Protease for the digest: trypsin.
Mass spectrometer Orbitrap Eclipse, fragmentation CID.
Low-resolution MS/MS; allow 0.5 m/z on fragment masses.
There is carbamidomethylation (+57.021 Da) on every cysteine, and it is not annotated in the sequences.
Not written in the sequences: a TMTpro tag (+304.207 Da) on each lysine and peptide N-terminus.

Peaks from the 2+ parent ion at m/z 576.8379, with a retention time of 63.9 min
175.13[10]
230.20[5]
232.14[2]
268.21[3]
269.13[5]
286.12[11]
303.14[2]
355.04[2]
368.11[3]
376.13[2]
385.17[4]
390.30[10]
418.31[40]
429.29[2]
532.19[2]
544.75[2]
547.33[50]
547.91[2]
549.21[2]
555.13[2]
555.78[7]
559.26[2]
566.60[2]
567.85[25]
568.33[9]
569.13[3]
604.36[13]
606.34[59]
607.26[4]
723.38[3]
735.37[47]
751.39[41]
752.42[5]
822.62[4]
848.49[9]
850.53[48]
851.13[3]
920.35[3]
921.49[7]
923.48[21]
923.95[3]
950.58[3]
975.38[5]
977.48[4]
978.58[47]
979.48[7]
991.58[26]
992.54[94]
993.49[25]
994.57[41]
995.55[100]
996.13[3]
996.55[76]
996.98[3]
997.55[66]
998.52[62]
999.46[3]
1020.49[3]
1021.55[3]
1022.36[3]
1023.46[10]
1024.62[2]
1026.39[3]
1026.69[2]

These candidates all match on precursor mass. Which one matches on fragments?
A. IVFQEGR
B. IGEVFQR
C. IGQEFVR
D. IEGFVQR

Answer: D
b and y ions matched to peaks: 7 for A, 9 for B, 5 for C and 12 for D.

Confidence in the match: confident
What each peak is: 175.13 is y1, 286.12 is y2-NH3, 303.14 is y2, 385.17 is y3-NH3, 390.30 is a1, 418.31 is b1, 532.19 is y4-NH3, 547.33 is b2, 567.85 is prec-H2O 2+, 604.36 is b3, 606.34 is y5, 607.26 is y5 M+1, 735.37 is y6, 751.39 is b4, 752.42 is b4 M+1, 850.53 is b5, 950.58 is a6, 978.58 is b6, 979.48 is b6 M+1